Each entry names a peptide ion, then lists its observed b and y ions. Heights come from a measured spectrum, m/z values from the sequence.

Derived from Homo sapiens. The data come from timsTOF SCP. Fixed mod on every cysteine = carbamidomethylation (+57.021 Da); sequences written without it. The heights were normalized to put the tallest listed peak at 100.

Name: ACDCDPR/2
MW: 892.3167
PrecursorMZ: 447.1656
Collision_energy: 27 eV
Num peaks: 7
232.075 88 b2
272.172 100 y2
347.102 82 b3
547.229 24 y4
622.160 67 b5
662.256 75 y5
822.287 42 y6

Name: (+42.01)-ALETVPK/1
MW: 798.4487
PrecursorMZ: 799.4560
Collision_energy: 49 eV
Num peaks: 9
244.166 42 y2
343.234 62 y3
356.182 39 b3
444.282 38 y4
457.229 100 b4
556.298 43 b5
573.324 86 y5
653.350 24 b6
686.408 47 y6

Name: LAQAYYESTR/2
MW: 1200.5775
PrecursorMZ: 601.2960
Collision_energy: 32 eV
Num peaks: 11
313.187 86 b3
363.199 63 y3
384.224 37 b4
492.241 64 y4
547.287 30 b5
655.305 55 y5
710.351 24 b6
818.368 100 y6
889.405 63 y7
1017.464 56 y8
1088.501 34 y9

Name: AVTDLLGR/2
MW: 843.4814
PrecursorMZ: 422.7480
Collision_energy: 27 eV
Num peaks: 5
232.140 64 y2
345.224 100 y3
458.309 60 y4
573.336 80 y5
674.383 91 y6

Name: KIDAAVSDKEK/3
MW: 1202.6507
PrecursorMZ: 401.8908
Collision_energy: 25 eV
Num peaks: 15
242.186 33 b2
343.198 19 b7 2+
357.213 14 b3
404.250 33 y3
424.230 25 y8 2+
428.250 57 b4
481.743 17 y9 2+
499.287 59 b5
519.277 62 y4
598.356 34 b6
606.309 100 y5
705.378 25 y6
776.415 18 y7
847.452 17 y8
962.479 20 y9

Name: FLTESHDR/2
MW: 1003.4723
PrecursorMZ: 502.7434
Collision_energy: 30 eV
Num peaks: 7
261.160 44 b2
290.146 37 y2
427.205 32 y3
514.237 74 y4
643.279 48 y5
744.327 100 y6
857.411 43 y7

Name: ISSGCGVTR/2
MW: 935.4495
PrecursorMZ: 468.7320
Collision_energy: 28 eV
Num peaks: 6
276.167 57 y2
345.177 100 b4
592.287 23 y5
649.309 68 y6
736.341 56 y7
823.373 73 y8

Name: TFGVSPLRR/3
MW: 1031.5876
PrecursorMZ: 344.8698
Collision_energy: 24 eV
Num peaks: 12
249.123 18 b2
271.182 17 y4 2+
314.698 25 y5 2+
364.232 31 y6 2+
392.743 100 y7 2+
444.304 20 y3
466.277 35 y8 2+
492.245 23 b5
541.357 21 y4
628.389 46 y5
727.457 11 y6
784.479 8 y7

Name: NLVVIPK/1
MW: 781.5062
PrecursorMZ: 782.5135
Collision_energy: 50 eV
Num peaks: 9
228.134 15 b2
244.166 34 y2
327.203 100 b3
357.250 42 y3
426.271 57 b4
456.318 33 y4
539.355 39 b5
555.386 3 y5
636.408 24 b6